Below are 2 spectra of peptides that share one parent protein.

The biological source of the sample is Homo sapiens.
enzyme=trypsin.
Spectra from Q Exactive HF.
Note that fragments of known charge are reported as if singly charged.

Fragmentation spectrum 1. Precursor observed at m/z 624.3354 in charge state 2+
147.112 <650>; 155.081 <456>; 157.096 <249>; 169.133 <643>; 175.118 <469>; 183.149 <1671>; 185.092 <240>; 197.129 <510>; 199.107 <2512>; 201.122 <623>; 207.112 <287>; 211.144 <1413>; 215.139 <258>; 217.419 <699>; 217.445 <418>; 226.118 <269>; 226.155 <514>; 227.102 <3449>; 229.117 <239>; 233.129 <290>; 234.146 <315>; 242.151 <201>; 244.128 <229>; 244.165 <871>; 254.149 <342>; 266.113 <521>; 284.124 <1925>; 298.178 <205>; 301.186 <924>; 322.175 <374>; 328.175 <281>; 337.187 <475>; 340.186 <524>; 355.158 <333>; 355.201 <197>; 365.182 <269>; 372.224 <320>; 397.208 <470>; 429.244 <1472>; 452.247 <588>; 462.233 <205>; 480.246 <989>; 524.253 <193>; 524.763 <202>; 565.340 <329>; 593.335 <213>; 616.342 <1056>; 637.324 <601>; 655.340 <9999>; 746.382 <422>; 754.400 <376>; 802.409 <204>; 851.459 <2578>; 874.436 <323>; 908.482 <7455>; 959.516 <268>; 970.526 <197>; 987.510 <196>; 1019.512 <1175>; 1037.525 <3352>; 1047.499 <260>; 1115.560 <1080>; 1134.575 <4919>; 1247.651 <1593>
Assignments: {"y1": 147.11, "internal GP": 155.08, "internal PV-CO": 169.13, "a2": 183.15, "internal PV": 197.13, "internal PE-CO": 199.11, "b2": 211.14, "internal AGP": 226.12, "y2-H2O": 226.16, "internal PE": 227.10, "y2": 244.17, "internal GPV": 254.15, "internal PEG-H2O": 266.11, "internal PEG": 284.12, "y3": 301.19, "b3-H2O": 322.18, "y7^2+": 328.18, "b3": 340.19, "internal PEGA": 355.16, "y4-NH3": 355.20, "y4": 372.22, "b4": 397.21, "y5": 429.24, "internal PEGPV": 480.25, "y7-H2O": 637.32, "y7": 655.34, "y9": 851.46, "y10": 908.48, "y11-H2O": 1019.51, "y11": 1037.53, "y12": 1134.58}
Putative IDs: {"LPEGPVPEGAGPK": "very strong, 99%"}

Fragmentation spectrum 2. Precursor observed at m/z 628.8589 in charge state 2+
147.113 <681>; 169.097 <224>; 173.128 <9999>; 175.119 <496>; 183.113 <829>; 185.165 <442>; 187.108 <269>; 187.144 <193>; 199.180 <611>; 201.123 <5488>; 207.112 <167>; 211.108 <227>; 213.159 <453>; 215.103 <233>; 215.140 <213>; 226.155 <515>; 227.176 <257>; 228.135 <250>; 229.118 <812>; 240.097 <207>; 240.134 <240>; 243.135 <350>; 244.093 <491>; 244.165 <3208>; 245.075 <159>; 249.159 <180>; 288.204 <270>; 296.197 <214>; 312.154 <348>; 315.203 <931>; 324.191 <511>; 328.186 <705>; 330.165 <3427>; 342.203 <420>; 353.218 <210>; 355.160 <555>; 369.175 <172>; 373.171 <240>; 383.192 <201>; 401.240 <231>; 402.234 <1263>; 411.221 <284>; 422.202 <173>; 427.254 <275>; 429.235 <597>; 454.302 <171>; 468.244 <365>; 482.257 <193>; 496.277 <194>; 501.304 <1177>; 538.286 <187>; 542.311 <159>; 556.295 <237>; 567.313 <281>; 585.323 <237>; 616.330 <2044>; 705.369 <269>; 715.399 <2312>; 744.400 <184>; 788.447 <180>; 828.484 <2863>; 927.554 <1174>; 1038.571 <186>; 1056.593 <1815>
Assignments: {"y1": 147.11, "internal AP": 169.10, "a2": 173.13, "b2-H2O": 183.11, "internal VL-CO": 185.17, "internal VS": 187.11, "b2": 201.12, "internal EV-H2O": 211.11, "internal VL": 213.16, "internal VD": 215.10, "internal IE-CO": 215.14, "y2-H2O": 226.16, "internal EV": 229.12, "internal IE": 243.14, "y2": 244.17, "b3-H2O": 312.15, "y3": 315.20, "internal IEV-H2O": 324.19, "internal LVD": 328.19, "b3": 330.17, "internal IEV": 342.20, "internal DVSA": 373.17, "a4": 401.24, "y4": 402.23, "b4-H2O": 411.22, "internal VLVD": 427.25, "b4": 429.24, "y5": 501.30, "y6": 616.33, "y7": 715.40, "y8": 828.48, "y9": 927.55, "y10": 1056.59}
Putative IDs: {"SIEVLVDVSAPK": "very strong, 99%"}

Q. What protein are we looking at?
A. Protein AHNAK2 (AHNAK2, Q8IVF2).